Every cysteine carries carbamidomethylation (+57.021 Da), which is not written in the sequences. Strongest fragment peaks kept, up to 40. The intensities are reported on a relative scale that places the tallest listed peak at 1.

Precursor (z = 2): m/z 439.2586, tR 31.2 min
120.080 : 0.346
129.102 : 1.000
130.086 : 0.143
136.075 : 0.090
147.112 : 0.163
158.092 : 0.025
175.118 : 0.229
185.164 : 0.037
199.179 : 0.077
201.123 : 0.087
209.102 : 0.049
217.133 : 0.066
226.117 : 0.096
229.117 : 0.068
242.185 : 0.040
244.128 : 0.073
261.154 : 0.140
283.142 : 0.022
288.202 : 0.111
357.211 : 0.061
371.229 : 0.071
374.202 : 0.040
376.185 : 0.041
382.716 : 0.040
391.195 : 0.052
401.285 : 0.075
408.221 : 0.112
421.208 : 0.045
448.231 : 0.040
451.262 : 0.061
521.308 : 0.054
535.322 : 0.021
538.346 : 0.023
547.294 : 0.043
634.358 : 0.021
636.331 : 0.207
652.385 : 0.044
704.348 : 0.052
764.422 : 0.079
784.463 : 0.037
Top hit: LKDIFNK
Reliability: confident, 99%
Modifications: none | Calculated monoisotopic mass: 876.5069 Da | Backbone bonds with an ion: 6 of 6 | Species: Mus musculus | Measured neutral mass: 876.503 Da
Fragment assignments: 147.112: y1 +K, 261.154: y2 +N, 408.221: y3 +F, 521.308: y4 +I, 636.331: y5 +D, 764.422: y6 +K, 382.716: y6++, 242.185: b2 +LK, 357.211: b3 +D, 129.102: y1-H2O, 130.086: y1-NH3, 244.128: y2-NH3, 391.195: y3-NH3, 374.202: y6-NH3++, 376.185: int(DIF), 120.080: Imm-F

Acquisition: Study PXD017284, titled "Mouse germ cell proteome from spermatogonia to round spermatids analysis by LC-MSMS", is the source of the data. Material from Mus musculus was analysed. Conditions of this sample: material: male germ cells; fraction: fraction 5. Cleaved with trypsin. Run on Q Exactive HF, fragmented with HCD.